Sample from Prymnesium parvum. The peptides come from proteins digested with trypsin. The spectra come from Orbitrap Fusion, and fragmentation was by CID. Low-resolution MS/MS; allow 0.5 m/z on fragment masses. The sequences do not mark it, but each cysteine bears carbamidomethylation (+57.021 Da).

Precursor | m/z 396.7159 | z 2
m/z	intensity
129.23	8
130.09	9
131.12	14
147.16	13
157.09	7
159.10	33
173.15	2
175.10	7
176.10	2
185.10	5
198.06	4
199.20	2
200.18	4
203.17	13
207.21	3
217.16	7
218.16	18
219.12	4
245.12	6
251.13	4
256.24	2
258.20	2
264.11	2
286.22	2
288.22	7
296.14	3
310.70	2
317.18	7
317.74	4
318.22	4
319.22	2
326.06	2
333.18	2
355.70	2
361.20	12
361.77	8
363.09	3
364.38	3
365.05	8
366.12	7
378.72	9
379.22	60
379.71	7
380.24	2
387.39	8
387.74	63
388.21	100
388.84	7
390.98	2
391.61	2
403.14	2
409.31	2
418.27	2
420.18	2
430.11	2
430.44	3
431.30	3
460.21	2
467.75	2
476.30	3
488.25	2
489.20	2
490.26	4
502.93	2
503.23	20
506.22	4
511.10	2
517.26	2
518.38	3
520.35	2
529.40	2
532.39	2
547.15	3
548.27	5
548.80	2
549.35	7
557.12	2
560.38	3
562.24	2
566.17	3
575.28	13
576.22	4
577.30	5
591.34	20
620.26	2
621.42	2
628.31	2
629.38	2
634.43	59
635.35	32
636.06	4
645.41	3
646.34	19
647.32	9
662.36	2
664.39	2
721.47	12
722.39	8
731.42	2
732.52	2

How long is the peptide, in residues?
Number of residues: 8.

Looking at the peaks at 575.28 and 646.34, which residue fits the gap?
With a residue mass of 71.04, alanine (A) matches the gap of 71.06.

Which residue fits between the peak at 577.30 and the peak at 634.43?
Taking the difference yields 57.13, in agreement with glycine (G), residue mass 57.02.

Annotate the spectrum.
  147.16 y1+
  218.16 y2+
  317.18 y3+
  577.30 y5+
  634.43 y6+
  721.47 y7+
  361.20 y7++
  159.10 b2+
  363.09 b4+
  476.30 b5+
  575.28 b6+
  646.34 b7+
  130.09 y1-NH3+
  200.18 y2-H2O+
  560.38 y5-NH3+
  198.06 b3-H2O+
  628.31 b7-H2O+
  131.12 a2+
  388.21 parent-H2O++
  576.22 b6+ M+1
  635.35 y6+ M+1
  647.32 b7+ M+1

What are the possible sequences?
ASGM(ox)LVAK, probability 0.99

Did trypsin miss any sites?
No missed cleavages.